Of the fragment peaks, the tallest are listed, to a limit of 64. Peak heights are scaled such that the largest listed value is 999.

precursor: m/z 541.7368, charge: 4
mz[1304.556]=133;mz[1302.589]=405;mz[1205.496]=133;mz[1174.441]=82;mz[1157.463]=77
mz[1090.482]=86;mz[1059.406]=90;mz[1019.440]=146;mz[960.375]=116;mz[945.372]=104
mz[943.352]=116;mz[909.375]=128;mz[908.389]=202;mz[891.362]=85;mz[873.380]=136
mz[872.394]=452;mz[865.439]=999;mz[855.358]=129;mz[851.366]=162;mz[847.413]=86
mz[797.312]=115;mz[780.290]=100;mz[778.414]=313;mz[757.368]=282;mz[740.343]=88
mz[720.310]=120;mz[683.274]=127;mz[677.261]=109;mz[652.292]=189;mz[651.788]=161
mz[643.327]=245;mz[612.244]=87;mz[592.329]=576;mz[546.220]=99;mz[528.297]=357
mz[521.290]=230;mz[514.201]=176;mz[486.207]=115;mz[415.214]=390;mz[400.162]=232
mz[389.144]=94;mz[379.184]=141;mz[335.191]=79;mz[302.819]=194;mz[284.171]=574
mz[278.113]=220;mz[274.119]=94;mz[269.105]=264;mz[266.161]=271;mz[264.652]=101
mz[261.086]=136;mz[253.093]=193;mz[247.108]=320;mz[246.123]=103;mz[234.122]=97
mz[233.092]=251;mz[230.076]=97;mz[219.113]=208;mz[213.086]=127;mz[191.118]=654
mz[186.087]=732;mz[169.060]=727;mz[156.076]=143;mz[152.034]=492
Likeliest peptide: GQYNFDHPDAFDNDLMHK (confidence 99%)
Formula: C95H130N26O31S | Monoisotopic mass: 2162.9116 Da | Intensity explained: 44% | Protein: Uridine-cytidine kinase 1 (Uck1, P52623) | Position in protein: 82-99 | Observed mass: 2162.918 Da
Fragment assignments:
ion	m/z
y2 +HK	284.171
y3 +M	415.214
y4 +L	528.297
y4++	264.652
y5 +D	643.327
y6 +N	757.368
y6++	379.184
y7 +D	872.394
y9 +AF	1090.482
y11 +PD	1302.589
y11++	651.788
y12++ +H	720.310
y14++ +FD	851.366
y15++ +N	908.389
b2 +GQ	186.087
y2-H2O	266.161
y6-NH3	740.343
y7-NH3	855.358
b2-NH3	169.060
int(FDH)	400.162
int(NFDH)	514.201
int(PDAFD)	546.220
y11++ iso1	652.292

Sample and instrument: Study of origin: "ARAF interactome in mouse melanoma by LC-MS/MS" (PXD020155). Organism of origin: Mus musculus. The study asks which proteins bind ARAF in NRAS-mutated mouse melanoma cells. Endogenous ARAF was immunoprecipitated from ARAF-only cells (BRAF and CRAF double knockout, 5 replicates) and from control cells with shRNA knockdown of ARAF (4 replicates). The immune complexes were compared by label-free quantitative LC-MS/MS. Recorded for this sample: strain: NRAS-mutated mouse melanoma cells; material: cultured melanoma cells; medium: HAM F-12 with 10% fetal bovine serum; extract: anti-ARAF immunoprecipitation, on-bead tryptic digest. Digestion protease: trypsin. The instrument was Q Exactive HF-X, and the fragmentation method was HCD.